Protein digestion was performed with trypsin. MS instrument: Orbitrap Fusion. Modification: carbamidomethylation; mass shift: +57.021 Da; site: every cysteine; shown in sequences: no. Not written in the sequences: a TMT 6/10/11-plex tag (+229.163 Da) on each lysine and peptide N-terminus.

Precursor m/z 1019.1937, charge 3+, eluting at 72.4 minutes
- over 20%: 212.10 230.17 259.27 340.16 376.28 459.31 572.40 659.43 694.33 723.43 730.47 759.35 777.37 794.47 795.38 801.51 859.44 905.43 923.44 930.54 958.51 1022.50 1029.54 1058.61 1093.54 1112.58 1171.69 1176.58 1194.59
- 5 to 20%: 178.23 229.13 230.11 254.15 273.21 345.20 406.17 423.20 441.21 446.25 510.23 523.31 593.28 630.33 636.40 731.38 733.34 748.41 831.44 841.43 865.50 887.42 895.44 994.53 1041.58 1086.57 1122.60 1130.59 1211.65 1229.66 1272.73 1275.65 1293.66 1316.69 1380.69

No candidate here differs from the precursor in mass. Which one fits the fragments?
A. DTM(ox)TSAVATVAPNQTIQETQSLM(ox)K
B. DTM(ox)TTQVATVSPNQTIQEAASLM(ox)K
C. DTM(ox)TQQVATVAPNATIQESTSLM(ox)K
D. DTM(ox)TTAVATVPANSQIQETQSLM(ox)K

Option: B; peptide: DTM(ox)TTQVATVSPNQTIQEAASLM(ox)K. In terms of matched b and y ions, the counts are 10 for A, 18 for B, 8 for C and 9 for D.

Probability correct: 99%
Peak assignments: 923.44 b6, 1022.50 b7, 659.43 y4-CH4SO, 859.44 b6-CH4SO, 1058.61 y8-CH4SO, 801.51 y6-CH4SO, 459.31 y2-CH4SO, 730.47 y5-CH4SO, 777.37 b5-H2O, 958.51 b7-CH4SO, 905.43 b6-H2O, 795.38 b5, 376.28 y1, 230.17 intact tag, 1029.54 b8-CH4SO, 930.54 y7-CH4SO, 1093.54 b8, 1176.58 b9-H2O, 212.10 internal PN, 340.16 internal PNQ, 723.43 y4, 572.40 y3-CH4SO, 1194.59 b9, 694.33 b4, 1171.69 y9-CH4SO, 794.47 y5, 523.31 y2, 1122.60 y8, 865.50 y6, 1275.65 b10-H2O, 1130.59 b9-CH4SO, 593.28 b3, 636.40 y3, 1272.73 y10-CH4SO, 1380.69 b11, 1316.69 b11-CH4SO, 446.25 b2, 345.20 b1, 441.21 internal PNQT, 895.44 a6, 731.38 b5-CH4SO, 1293.66 b10, 630.33 b4-CH4SO, 230.11 internal TQ, 1229.66 b10-CH4SO